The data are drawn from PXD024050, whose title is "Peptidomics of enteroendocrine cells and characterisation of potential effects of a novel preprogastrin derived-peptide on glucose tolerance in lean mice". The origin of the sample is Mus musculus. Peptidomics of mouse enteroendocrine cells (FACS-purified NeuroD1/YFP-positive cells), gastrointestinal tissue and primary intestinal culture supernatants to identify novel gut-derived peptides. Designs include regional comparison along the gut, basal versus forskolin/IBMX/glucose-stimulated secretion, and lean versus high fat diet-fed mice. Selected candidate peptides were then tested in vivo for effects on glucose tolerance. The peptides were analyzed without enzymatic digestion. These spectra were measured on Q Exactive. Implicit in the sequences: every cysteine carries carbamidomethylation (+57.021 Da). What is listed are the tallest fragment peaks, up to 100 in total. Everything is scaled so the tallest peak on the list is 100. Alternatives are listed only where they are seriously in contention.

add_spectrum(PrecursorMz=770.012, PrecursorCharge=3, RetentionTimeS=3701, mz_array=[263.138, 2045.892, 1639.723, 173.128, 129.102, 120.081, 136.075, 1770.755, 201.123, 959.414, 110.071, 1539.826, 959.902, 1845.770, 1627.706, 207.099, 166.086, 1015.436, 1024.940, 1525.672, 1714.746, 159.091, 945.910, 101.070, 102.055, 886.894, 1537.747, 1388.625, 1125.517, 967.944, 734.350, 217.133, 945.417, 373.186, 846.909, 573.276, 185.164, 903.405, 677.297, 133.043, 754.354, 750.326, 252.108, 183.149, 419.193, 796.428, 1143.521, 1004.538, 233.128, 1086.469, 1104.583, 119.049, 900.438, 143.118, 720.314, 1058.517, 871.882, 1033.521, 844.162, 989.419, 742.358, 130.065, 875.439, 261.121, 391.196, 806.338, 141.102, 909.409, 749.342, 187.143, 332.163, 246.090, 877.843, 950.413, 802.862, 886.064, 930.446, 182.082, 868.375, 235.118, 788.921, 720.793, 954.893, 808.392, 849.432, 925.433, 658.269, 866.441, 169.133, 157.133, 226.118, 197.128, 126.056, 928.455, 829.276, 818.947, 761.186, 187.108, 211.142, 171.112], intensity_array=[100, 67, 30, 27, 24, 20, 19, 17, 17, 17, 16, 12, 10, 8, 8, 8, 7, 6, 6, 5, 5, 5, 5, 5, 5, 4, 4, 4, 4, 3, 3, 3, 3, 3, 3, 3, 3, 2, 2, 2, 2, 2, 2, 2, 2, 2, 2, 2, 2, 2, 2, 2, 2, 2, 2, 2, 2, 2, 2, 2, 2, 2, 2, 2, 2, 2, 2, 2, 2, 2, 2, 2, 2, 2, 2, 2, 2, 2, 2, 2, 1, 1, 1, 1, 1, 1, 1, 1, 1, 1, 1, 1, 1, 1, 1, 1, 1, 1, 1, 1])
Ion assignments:
y1 166.09
y2 263.14
y3 391.20
y16²⁺ 945.42
b2 201.12
b3 332.16
b4 419.19
b8 903.41
b13 1388.63
b14 1525.67
b15 1639.72
b16 1770.76
b17²⁺ 959.41
b18 2045.89
y3-H2O 373.19
b17-H2O²⁺ 950.41
a2 173.13
int. QP 226.12
int. NM 246.09
int. HN 252.11
imm. Q 101.07
imm. H 110.07
imm. F 120.08
imm. Y 136.08
Assignment: SLMSPSHYGPPSFHNMFQPF
Reliability: 0.90
Next best: none
Mods: none
Molecular formula: C107H146N26O28S2
Monoisotopic mass: 2307.0241 Da
Share of listed intensity explained: 62%
Bonds covered: 11 of 19
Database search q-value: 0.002
Protein match: Clusterin (Clu, Q06890)
Species: Mus musculus
Order not shown by the fragments: S1-L2, P5-Y8, G9-F13